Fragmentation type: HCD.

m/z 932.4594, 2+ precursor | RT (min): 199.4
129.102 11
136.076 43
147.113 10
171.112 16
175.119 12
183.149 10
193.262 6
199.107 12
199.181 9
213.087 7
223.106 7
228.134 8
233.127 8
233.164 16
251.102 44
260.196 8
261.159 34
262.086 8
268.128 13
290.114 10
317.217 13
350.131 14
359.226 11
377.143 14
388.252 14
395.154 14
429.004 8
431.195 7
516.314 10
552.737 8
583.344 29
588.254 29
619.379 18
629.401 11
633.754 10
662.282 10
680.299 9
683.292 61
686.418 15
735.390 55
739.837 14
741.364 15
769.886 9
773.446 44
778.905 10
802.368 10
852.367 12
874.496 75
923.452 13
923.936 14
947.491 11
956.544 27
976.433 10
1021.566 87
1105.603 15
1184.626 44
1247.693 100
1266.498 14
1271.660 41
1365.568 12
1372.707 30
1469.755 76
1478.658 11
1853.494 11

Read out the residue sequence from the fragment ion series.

For the precursor at m/z 932.4594 in charge state 2+, the neutral mass is 1862.904 Da.

Beginning at water plus a proton (19.018), read the y ions from the C-terminus:
y1 147.113: +128.095 = K
y2 260.196: +113.083 = L/I
y3 317.217: +57.021 = G
y4 388.252: +71.035 = A
y5 516.314: +128.062 = Q
y6 629.401: +113.087 = L/I
y7 686.418: +57.017 = G
y8 773.446: +87.028 = S
y9 874.496: +101.050 = T
y10 1021.566: +147.070 = F
y11 1184.626: +163.060 = Y
y12 1271.660: +87.034 = S
y13 1372.707: +101.047 = T
y14 1469.755: +97.048 = P
Intact peptide (MH+) less the final y ion: 394.16 = unidentified residues

b series, read from the N-terminus, starting from a proton (1.007):
b2 251.102: +250.095 = a gap consistent with S + Y
b4 395.154: +144.052 = a gap consistent with G + S

These steps get as far as [250.095 Da][144.052 Da]PTSYFTSGLQAGLK, leaving the gaps open. Read L as L or I.

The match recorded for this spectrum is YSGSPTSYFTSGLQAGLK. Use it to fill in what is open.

- YS: calculated 250.095, observed 250.095
- GS: calculated 144.053, observed 144.052
Total: 1862.905 Da calculated, 1862.904 Da from the precursor.

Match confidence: 99%
What each peak is:
147.113  y1
260.196  y2
317.217  y3
388.252  y4
516.314  y5
629.401  y6
686.418  y7
773.446  y8
874.496  y9
1021.566  y10
1184.626  y11
1271.660  y12
1372.707  y13
1469.755  y14
735.390  y14^2+
778.905  y15^2+
251.102  b2
395.154  b4
129.102  y1-H2O
769.886  y15-H2O^2+
290.114  b3-H2O
377.143  b4-H2O
662.282  b7-H2O
223.106  a2
923.452  prec-H2O^2+
923.936  prec-NH3^2+
171.112  GL internal
199.107  PT internal
136.076  imm(Y)